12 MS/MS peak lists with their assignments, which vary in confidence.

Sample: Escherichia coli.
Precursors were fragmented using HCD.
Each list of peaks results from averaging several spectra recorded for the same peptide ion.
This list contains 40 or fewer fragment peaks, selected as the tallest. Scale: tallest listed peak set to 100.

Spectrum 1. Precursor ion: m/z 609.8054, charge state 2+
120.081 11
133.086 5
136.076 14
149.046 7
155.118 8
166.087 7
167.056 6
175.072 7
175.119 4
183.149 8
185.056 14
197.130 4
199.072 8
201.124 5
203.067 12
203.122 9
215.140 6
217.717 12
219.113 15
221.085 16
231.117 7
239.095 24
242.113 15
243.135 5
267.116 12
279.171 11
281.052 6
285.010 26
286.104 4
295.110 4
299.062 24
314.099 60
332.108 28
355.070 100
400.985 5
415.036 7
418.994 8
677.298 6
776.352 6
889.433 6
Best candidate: VMVLDIDEER
Conf.: probable
Lower-ranked matches: nothing close
Chemical formula: C51H87N13O19S | Residues the ladder does not order: V1-M2, D5-E9
Assignments:
120.081 11 ?
133.086 5 ?
136.076 14 ?
149.046 7 ?
155.118 8 ?
166.087 7 ?
167.056 6 ?
175.072 7 ?
175.119 4 y1
183.149 8 ?
185.056 14 ?
197.130 4 ?
199.072 8 ?
201.124 5 ?
203.067 12 ?
203.122 9 a2
215.140 6 ?
217.717 12 ?
219.113 15 ?
221.085 16 ?
231.117 7 b2
239.095 24 ?
242.113 15 ?
243.135 5 ?
267.116 12 ?
279.171 11 ?
281.052 6 ?
285.010 26 ?
286.104 4 ?
295.110 4 ?
299.062 24 ?
314.099 60 ?
332.108 28 ?
355.070 100 ?
400.985 5 ?
415.036 7 ?
418.994 8 ?
677.298 6 ?
776.352 6 y6
889.433 6 y7

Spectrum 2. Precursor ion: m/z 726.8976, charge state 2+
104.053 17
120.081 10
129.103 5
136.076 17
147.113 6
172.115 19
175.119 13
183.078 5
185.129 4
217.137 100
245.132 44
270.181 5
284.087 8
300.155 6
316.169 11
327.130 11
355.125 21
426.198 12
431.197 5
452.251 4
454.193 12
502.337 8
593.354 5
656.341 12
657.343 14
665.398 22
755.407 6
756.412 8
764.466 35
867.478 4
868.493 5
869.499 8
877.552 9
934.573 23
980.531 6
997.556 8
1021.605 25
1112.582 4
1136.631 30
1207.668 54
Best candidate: VGLASASPLHMLEK
Conf.: probable
Lower-ranked matches: nothing close
Chemical formula: C64H109N17O19S | Residues the ladder does not order: V1-L3, S5-S7, P8-L9, H10-E13
Assignments:
104.053 17 imm(M)
120.081 10 ?
129.103 5 a2
136.076 17 ?
147.113 6 y1
172.115 19 ?
175.119 13 ?
183.078 5 ?
185.129 4 ?
217.137 100 ?
245.132 44 ?
270.181 5 b3
284.087 8 ?
300.155 6 ?
316.169 11 ?
327.130 11 ?
355.125 21 ?
426.198 12 ?
431.197 5 ?
452.251 4 ?
454.193 12 ?
502.337 8 ?
593.354 5 ?
656.341 12 ?
657.343 14 y5
665.398 22 ?
755.407 6 ?
756.412 8 ?
764.466 35 ?
867.478 4 y7
868.493 5 ?
869.499 8 ?
877.552 9 ?
934.573 23 ?
980.531 6 ?
997.556 8 ?
1021.605 25 ?
1112.582 4 y10
1136.631 30 ?
1207.668 54 ?

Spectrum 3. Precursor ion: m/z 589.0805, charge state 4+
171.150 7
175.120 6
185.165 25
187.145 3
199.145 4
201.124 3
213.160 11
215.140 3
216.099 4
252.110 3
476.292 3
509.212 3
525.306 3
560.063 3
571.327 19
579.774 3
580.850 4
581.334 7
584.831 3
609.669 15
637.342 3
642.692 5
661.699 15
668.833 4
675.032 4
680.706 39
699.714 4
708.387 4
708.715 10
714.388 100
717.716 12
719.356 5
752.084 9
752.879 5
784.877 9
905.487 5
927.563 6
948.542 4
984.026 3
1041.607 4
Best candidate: VLTGGVDANALHRPKRFFGAAR
Conf.: probable
Lower-ranked matches: nothing close
Chemical formula: C105H169N35O27 | Residues the ladder does not order: A8-R13, P14-A21
Assignments:
171.150 7 ?
175.120 6 y1
185.165 25 a2
187.145 3 LT-CO internal
199.145 4 ?
201.124 3 ?
213.160 11 b2
215.140 3 LT internal
216.099 4 TGG internal
252.110 3 ?
476.292 3 ?
509.212 3 ?
525.306 3 y9++
560.063 3 ?
571.327 19 y15+++
579.774 3 ?
580.850 4 ?
581.334 7 ?
584.831 3 p-NH3++++
609.669 15 y16+++
637.342 3 ?
642.692 5 y17+++
661.699 15 y18+++
668.833 4 ?
675.032 4 ?
680.706 39 y19+++
699.714 4 ?
708.387 4 ?
708.715 10 ?
714.388 100 y20+++
717.716 12 ?
719.356 5 ?
752.084 9 y21+++
752.879 5 ?
784.877 9 ?
905.487 5 y16-NH3++
927.563 6 ?
948.542 4 ?
984.026 3 ?
1041.607 4 ?

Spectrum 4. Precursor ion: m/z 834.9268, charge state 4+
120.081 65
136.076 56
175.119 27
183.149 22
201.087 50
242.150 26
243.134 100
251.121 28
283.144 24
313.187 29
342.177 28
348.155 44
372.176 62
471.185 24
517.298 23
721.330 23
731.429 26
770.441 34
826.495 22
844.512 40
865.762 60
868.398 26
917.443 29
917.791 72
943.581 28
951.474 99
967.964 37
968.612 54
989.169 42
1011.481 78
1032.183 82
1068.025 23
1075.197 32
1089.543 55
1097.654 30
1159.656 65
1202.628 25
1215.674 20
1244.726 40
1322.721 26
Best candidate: VELDHDKVMNMQVKAEFYSEVLTIVVDGK
Conf.: uncertain
Lower-ranked matches: nothing close
Assignments:
120.081 65 imm(F)
136.076 56 imm(Y)
175.119 27 ?
183.149 22 ?
201.087 50 ?
242.150 26 ?
243.134 100 ?
251.121 28 ?
283.144 24 ?
313.187 29 ?
342.177 28 ?
348.155 44 AEF internal
372.176 62 ?
471.185 24 ?
517.298 23 y5
721.330 23 ?
731.429 26 y7
770.441 34 ?
826.495 22 ?
844.512 40 y8
865.762 60 ?
868.398 26 ?
917.443 29 ?
917.791 72 ?
943.581 28 y9
951.474 99 ?
967.964 37 ?
968.612 54 ?
989.169 42 ?
1011.481 78 ?
1032.183 82 ?
1068.025 23 ?
1075.197 32 ?
1089.543 55 ?
1097.654 30 ?
1159.656 65 y11
1202.628 25 ?
1215.674 20 ?
1244.726 40 ?
1322.721 26 y12

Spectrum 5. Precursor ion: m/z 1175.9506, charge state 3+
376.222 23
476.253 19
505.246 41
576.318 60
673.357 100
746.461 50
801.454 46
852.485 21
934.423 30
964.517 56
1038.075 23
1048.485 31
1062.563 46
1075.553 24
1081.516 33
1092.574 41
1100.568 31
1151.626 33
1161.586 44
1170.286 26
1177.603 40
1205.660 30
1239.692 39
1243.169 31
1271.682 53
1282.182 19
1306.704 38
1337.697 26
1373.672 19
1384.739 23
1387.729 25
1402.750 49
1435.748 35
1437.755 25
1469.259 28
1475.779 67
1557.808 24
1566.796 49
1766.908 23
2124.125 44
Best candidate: VKGQYPEMDIKIPFLTVMETLQYKPAESAAK
Conf.: secure
Lower-ranked matches: nothing close
Chemical formula: C161H257N37O47S2 | Residues the ladder does not order: V1-Y5, P6-D9, I10-I12, P13-L15, T16-V17, K24-P25, A26-E27, S28-K31
Assignments:
376.222 23 y4
476.253 19 ?
505.246 41 ?
576.318 60 b5
673.357 100 ?
746.461 50 ?
801.454 46 y8
852.485 21 ?
934.423 30 ?
964.517 56 y9
1038.075 23 ?
1048.485 31 b9
1062.563 46 y19++
1075.553 24 y10-NH3
1081.516 33 ?
1092.574 41 y10
1100.568 31 ?
1151.626 33 ?
1161.586 44 ?
1170.286 26 p-NH3+++
1177.603 40 ?
1205.660 30 y11
1239.692 39 y22++
1243.169 31 ?
1271.682 53 ?
1282.182 19 ?
1306.704 38 y12
1337.697 26 ?
1373.672 19 ?
1384.739 23 b12-H2O
1387.729 25 ?
1402.750 49 b12
1435.748 35 y13
1437.755 25 ?
1469.259 28 ?
1475.779 67 b25++
1557.808 24 ?
1566.796 49 y14
1766.908 23 y16
2124.125 44 y19

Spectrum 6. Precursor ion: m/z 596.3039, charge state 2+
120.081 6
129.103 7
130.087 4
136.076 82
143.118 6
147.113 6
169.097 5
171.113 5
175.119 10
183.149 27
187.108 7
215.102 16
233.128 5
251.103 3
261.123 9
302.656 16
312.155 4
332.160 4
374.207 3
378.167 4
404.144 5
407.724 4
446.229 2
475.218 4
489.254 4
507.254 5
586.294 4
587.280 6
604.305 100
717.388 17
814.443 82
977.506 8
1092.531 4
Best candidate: VDYPLPSTGSR
Conf.: secure
Lower-ranked matches: nothing close
Chemical formula: C52H82N14O18 | Residues the ladder does not order: S7-S10
Assignments:
120.081 6 ?
129.103 7 ?
130.087 4 ?
136.076 82 imm(Y)
143.118 6 ?
147.113 6 ?
169.097 5 ?
171.113 5 ?
175.119 10 y1
183.149 27 ?
187.108 7 a2
215.102 16 b2
233.128 5 YP-CO internal
251.103 3 ?
261.123 9 YP internal
302.656 16 y6++
312.155 4 ?
332.160 4 ?
374.207 3 YPL internal
378.167 4 b3
404.144 5 ?
407.724 4 y8++
446.229 2 ?
475.218 4 b4
489.254 4 y9++
507.254 5 y5
586.294 4 y6-H2O
587.280 6 ?
604.305 100 y6
717.388 17 y7
814.443 82 y8
977.506 8 y9
1092.531 4 y10

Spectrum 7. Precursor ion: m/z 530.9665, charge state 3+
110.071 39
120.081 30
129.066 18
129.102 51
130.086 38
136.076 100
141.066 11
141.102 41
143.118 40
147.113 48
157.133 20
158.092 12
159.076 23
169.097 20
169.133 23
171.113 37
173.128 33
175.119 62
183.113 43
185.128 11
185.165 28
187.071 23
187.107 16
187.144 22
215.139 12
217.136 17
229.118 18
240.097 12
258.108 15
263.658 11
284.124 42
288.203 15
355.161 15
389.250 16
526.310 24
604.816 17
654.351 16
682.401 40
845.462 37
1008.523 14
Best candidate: VAIVTSYRPDAASIK
Conf.: probable
Lower-ranked matches: nothing close
Chemical formula: C71H119N19O22 | Residues the ladder does not order: V1-A2, T5-I14
Assignments:
110.071 39 ?
120.081 30 ?
129.066 18 ?
129.102 51 y1-H2O
130.086 38 y1-NH3
136.076 100 imm(Y)
141.066 11 ?
141.102 41 ?
143.118 40 a2
147.113 48 y1
157.133 20 ?
158.092 12 ?
159.076 23 ?
169.097 20 ?
169.133 23 ?
171.113 37 b2
173.128 33 ?
175.119 62 ?
183.113 43 ?
185.128 11 ?
185.165 28 ?
187.071 23 ?
187.107 16 ?
187.144 22 ?
215.139 12 ?
217.136 17 ?
229.118 18 ?
240.097 12 ?
258.108 15 DAA internal
263.658 11 ?
284.124 42 PDA internal
288.203 15 ?
355.161 15 PDAA internal
389.250 16 ?
526.310 24 ?
604.816 17 y11++
654.351 16 y12++
682.401 40 ?
845.462 37 ?
1008.523 14 ?

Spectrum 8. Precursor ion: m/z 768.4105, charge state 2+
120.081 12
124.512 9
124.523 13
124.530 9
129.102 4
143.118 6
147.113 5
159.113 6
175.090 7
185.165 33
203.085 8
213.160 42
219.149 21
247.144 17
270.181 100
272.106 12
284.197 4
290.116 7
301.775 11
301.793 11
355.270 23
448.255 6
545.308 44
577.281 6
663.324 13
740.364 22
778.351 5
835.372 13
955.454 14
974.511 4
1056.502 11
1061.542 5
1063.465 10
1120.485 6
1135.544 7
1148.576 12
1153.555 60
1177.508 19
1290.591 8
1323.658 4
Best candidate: VLGLPTGGTPMTTYK
Conf.: secure
Lower-ranked matches: nothing close
Chemical formula: C69H114N16O21S | Residues the ladder does not order: V1-L2, G7-T9, P10-Y14
Assignments:
120.081 12 ?
124.512 9 ?
124.523 13 ?
124.530 9 ?
129.102 4 y1-H2O
143.118 6 ?
147.113 5 y1
159.113 6 ?
175.090 7 ?
185.165 33 a2
203.085 8 ?
213.160 42 b2
219.149 21 ?
247.144 17 ?
270.181 100 b3
272.106 12 ?
284.197 4 LGL internal
290.116 7 ?
301.775 11 ?
301.793 11 ?
355.270 23 ?
448.255 6 ?
545.308 44 ?
577.281 6 y11++
663.324 13 ?
740.364 22 y6
778.351 5 ?
835.372 13 ?
955.454 14 y9
974.511 4 ?
1056.502 11 y10
1061.542 5 ?
1063.465 10 ?
1120.485 6 ?
1135.544 7 y11-H2O
1148.576 12 ?
1153.555 60 y11
1177.508 19 ?
1290.591 8 ?
1323.658 4 y13

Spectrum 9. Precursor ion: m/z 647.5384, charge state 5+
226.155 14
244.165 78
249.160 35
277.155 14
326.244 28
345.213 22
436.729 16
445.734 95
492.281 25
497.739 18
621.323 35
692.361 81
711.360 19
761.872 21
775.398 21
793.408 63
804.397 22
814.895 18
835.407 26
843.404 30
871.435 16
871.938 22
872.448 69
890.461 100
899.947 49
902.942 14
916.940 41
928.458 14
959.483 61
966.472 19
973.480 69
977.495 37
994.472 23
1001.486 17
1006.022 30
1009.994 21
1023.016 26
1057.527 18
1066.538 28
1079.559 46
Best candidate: VLLYTDGRPDKPYHGQIGFVSPTAEFTPK
Conf.: favoured
Lower-ranked matches: VLLYTDGRPN(deam)KPYHGQIGFVSPTAEFTPK - outside chance
Assignments (top candidate):
226.155 14 y2-H2O
244.165 78 y2
249.160 35 LY-CO internal
277.155 14 LY internal
326.244 28 b3
345.213 22 y3
436.729 16 y8-H2O++
445.734 95 y8++
492.281 25 y4
497.739 18 ?
621.323 35 y5
692.361 81 y6
711.360 19 ?
761.872 21 ?
775.398 21 y7-H2O
793.408 63 y7
804.397 22 ?
814.895 18 ?
835.407 26 ?
843.404 30 ?
871.435 16 ?
871.938 22 ?
872.448 69 y8-H2O
890.461 100 y8
899.947 49 ?
902.942 14 ?
916.940 41 ?
928.458 14 ?
959.483 61 y9-H2O
966.472 19 ?
973.480 69 ?
977.495 37 y9
994.472 23 ?
1001.486 17 ?
1006.022 30 b18++
1009.994 21 ?
1023.016 26 ?
1057.527 18 ?
1066.538 28 ?
1079.559 46 b19++

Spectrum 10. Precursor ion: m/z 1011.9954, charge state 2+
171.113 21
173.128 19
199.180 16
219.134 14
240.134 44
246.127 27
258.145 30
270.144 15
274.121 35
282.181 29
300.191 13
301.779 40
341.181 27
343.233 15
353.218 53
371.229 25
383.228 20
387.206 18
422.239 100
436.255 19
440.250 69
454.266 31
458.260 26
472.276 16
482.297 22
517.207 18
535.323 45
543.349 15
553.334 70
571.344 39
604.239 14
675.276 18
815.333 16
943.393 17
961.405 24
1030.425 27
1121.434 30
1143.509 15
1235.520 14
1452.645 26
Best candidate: VASISLPTSC(cam)ASAGTQC(cam)LIS
Conf.: probable
Lower-ranked matches: nothing close
Chemical formula: C83H143N23O31S2 | Residues the ladder does not order: V1-A2, P7-L18, I19-S20
Assignments:
171.113 21 b2
173.128 19 ?
199.180 16 ?
219.134 14 y2
240.134 44 b3-H2O
246.127 27 ?
258.145 30 b3
270.144 15 ?
274.121 35 ?
282.181 29 ?
300.191 13 ?
301.779 40 ?
341.181 27 ?
343.233 15 a4
353.218 53 b4-H2O
371.229 25 b4
383.228 20 ?
387.206 18 C(cam)LI internal
422.239 100 ?
436.255 19 ?
440.250 69 b5-H2O
454.266 31 ?
458.260 26 b5
472.276 16 ?
482.297 22 ?
517.207 18 PTSC(cam)A internal
535.323 45 ?
543.349 15 a6
553.334 70 b6-H2O
571.344 39 b6
604.239 14 PTSC(cam)AS internal
675.276 18 ?
815.333 16 ?
943.393 17 ?
961.405 24 ?
1030.425 27 ?
1121.434 30 ?
1143.509 15 ?
1235.520 14 ?
1452.645 26 y14

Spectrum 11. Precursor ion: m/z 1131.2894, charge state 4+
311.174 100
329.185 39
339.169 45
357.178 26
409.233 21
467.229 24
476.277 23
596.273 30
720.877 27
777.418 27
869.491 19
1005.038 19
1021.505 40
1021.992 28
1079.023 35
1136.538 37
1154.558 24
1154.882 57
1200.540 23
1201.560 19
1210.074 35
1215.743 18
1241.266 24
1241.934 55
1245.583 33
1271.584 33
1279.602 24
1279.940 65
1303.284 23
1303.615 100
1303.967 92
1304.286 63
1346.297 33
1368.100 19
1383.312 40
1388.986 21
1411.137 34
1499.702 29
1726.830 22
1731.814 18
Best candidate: VHEMDN(deam)ETRKSLIAGHMTEIM(ox)QLLN(deam)LDLADDSLMETPHR
Conf.: outside chance
Lower-ranked matches: VHEMDN(deam)ETRKSLIAGHM(ox)TEIMQLLN(deam)LDLADDSLMETPHR - outside chance; VHEM(ox)DN(deam)ETRKSLIAGHMTEIMQLLN(deam)LDLADDSLMETPHR - outside chance
The fragments leave the site open.
Assignments (top candidate):
311.174 100 ?
329.185 39 ?
339.169 45 ?
357.178 26 ?
409.233 21 y3
467.229 24 ?
476.277 23 ?
596.273 30 ?
720.877 27 ?
777.418 27 ?
869.491 19 ?
1005.038 19 ?
1021.505 40 ?
1021.992 28 ?
1079.023 35 ?
1136.538 37 ?
1154.558 24 ?
1154.882 57 ?
1200.540 23 y10
1201.560 19 y10 isotope
1210.074 35 ?
1215.743 18 ?
1241.266 24 ?
1241.934 55 ?
1245.583 33 ?
1271.584 33 y11
1279.602 24 ?
1279.940 65 ?
1303.284 23 ?
1303.615 100 ?
1303.967 92 ?
1304.286 63 y34+++
1346.297 33 ?
1368.100 19 ?
1383.312 40 ?
1388.986 21 ?
1411.137 34 ?
1499.702 29 y13
1726.830 22 ?
1731.814 18 ?

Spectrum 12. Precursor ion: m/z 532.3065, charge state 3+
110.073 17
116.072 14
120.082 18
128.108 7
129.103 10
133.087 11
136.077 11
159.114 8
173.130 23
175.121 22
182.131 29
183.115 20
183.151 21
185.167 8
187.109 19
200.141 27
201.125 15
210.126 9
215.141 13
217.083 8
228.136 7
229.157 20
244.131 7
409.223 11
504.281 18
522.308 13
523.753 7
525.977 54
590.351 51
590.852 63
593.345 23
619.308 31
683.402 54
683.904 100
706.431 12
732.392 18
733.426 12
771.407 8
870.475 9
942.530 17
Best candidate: VTPLELPLLDSLER
Conf.: probable
Lower-ranked matches: nothing close
Chemical formula: C72H123N17O23 | Residues the ladder does not order: V1-T2, P3-L6, P7-L8, S11-E13
Assignments:
110.073 17 ?
116.072 14 ?
120.082 18 ?
128.108 7 ?
129.103 10 ?
133.087 11 ?
136.077 11 ?
159.114 8 ?
173.130 23 a2
175.121 22 y1
182.131 29 ?
183.115 20 b2-H2O
183.151 21 ?
185.167 8 ?
187.109 19 ?
200.141 27 ?
201.125 15 b2
210.126 9 ?
215.141 13 ?
217.083 8 ?
228.136 7 ?
229.157 20 ?
244.131 7 y4-NH3++
409.223 11 ?
504.281 18 y4
522.308 13 ?
523.753 7 ?
525.977 54 ?
590.351 51 ?
590.852 63 ?
593.345 23 ?
619.308 31 y5
683.402 54 ?
683.904 100 ?
706.431 12 ?
732.392 18 y6
733.426 12 ?
771.407 8 ?
870.475 9 ?
942.530 17 y8